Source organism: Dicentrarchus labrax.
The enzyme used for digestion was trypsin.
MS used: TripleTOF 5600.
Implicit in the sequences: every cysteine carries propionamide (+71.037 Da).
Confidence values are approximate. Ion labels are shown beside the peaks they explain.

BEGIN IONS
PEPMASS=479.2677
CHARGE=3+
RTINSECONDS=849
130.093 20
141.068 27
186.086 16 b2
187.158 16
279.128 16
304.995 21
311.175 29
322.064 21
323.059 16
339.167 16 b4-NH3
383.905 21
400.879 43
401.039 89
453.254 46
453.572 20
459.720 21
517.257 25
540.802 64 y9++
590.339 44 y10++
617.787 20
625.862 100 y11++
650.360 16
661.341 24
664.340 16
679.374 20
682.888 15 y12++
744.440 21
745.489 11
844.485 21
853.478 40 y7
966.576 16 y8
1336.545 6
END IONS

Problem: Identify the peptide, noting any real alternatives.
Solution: ANAVNISNKLYTK
Probability correct: 0.99

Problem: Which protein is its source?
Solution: Nebulin (NEB, A0A8C4F3W3), residues 3638 to 3650.

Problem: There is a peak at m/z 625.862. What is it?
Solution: The ion y11++ accounts for m/z 625.862: the last 11 residues (AVNISNKLYTK), charge 2+.